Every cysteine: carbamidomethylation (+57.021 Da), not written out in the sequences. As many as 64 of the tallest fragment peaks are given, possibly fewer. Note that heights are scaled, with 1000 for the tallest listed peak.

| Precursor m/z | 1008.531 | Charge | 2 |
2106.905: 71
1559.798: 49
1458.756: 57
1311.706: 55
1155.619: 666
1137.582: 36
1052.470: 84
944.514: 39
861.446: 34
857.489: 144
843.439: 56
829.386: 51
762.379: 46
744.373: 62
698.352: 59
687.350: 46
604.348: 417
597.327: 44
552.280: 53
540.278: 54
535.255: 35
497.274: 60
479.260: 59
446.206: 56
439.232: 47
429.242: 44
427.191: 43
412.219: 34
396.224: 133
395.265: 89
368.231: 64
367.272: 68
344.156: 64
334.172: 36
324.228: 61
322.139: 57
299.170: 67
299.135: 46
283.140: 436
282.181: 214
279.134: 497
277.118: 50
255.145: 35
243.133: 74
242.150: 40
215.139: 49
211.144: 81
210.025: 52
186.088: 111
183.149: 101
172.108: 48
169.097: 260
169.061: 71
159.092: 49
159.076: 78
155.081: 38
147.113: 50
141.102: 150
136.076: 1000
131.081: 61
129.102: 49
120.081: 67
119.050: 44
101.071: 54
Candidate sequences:
1. AGSGALTFGVPNSPGVPAAFAK: 90%
Explained intensity: 30% | Backbone bonds with an ion: 8 of 21
Peak annotations:
101.071  a2
120.081  imm(F)
129.102  y1-H2O
147.113  y1
242.150  internal-GAL
299.135  internal-PNS
344.156  b5
439.232  b6-H2O
540.278  b7-H2O
552.280  internal-PNSPGV
604.348  y6
687.350  b8-H2O
744.373  b9-H2O
762.379  b9
843.439  b10-H2O
857.489  y9
861.446  b10
944.514  y10
1155.619  y12
1311.706  y14

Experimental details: Digestion was done with trypsin. Fragment peaks have been charge-reduced to 1+ wherever their charge could be determined.